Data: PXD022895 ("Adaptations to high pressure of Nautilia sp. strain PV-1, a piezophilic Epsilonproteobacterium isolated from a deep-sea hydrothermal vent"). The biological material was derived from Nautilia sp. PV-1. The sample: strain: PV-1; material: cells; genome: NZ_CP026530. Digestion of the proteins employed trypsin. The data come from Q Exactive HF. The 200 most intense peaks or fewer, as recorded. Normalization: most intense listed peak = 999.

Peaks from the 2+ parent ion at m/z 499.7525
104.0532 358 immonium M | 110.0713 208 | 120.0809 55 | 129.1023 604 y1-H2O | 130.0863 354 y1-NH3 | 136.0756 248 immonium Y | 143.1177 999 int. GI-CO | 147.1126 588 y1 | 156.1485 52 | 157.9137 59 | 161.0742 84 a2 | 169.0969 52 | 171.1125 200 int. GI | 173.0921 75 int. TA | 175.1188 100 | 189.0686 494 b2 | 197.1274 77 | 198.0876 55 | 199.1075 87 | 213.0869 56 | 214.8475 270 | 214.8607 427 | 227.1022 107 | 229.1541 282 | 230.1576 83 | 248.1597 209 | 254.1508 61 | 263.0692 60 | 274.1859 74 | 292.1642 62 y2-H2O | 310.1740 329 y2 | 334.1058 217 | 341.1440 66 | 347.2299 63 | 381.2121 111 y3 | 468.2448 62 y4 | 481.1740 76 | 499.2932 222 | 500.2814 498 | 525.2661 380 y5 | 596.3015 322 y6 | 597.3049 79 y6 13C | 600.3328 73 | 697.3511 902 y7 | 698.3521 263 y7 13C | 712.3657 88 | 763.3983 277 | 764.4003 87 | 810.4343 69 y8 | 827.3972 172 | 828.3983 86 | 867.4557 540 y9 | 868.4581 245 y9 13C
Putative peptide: MGITAGSAYK, 99%
Modified residues: none | Elemental formula: C43H71N11O14S | Theoretical neutral mass: 997.4903 Da | Intensity explained: 63% | Bond coverage: 9 of 9 | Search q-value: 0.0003 | Source protein: DNA gyrase subunit A (gyrA, B9L8W8) | Position in protein: 50-59 | Measured neutral mass: 997.490 Da